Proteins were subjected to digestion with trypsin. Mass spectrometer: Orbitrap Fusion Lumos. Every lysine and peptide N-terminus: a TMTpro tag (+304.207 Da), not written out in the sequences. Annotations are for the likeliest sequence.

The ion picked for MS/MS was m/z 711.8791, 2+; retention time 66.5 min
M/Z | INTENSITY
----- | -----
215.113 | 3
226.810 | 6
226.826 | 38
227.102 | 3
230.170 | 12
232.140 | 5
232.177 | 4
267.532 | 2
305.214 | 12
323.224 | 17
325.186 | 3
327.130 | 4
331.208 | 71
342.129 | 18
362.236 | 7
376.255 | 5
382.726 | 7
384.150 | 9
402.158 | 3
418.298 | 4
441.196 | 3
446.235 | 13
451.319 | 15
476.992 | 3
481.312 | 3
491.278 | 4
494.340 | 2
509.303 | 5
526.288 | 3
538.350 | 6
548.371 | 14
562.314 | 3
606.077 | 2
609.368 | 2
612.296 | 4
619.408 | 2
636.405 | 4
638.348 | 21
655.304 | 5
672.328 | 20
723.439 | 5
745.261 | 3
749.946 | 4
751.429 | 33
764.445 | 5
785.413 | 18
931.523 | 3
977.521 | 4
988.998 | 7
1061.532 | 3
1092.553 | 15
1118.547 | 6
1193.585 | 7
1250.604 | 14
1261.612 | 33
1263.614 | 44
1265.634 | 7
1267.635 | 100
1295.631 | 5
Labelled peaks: y3 331.208 | b4 751.429 | b3 638.348 | y6 672.328 | internal-PED 342.129 | y7 785.413 | b7 1092.553 | y4 446.235 | whole tag 305.214 | b1 362.236 | a4 723.439 | b2 509.303 | y6-NH3 655.304 | y2 232.140 | b6 977.521 | internal-PEDV 441.196 | y2-NH3 215.113 | y9 1061.532 | a2 481.312
Proposed sequence: GFELPEDVGR (99%)
Modifications: only the fixed ones
Molecular formula: C57[13C]7H100N14[15N]2O20
Monoisotopic mass: 1421.7475 Da
Matched intensity: 39%
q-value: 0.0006
Residues whose order the peaks leave open: P5-E6, G9-R10